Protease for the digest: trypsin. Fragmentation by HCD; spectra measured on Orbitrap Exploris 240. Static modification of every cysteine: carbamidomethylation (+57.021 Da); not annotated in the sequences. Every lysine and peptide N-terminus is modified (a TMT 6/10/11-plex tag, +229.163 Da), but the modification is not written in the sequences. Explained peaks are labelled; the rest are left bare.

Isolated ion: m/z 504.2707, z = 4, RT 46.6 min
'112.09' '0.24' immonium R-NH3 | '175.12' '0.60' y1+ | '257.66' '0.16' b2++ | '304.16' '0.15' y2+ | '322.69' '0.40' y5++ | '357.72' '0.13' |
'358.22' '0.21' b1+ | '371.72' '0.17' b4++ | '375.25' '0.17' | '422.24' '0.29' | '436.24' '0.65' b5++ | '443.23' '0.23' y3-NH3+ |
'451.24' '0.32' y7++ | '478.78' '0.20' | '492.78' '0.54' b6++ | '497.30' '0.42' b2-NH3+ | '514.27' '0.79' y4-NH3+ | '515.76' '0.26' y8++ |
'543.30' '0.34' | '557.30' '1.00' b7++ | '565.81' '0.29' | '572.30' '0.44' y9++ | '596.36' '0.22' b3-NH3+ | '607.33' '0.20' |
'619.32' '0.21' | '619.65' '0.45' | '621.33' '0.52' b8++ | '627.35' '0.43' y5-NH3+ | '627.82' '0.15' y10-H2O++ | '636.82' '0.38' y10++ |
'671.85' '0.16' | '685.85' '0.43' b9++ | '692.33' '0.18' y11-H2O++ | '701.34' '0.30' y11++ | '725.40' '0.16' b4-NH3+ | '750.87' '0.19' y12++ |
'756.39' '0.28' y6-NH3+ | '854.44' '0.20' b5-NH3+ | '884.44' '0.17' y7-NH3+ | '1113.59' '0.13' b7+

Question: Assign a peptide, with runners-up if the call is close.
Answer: QRVEELEQELARER (99%)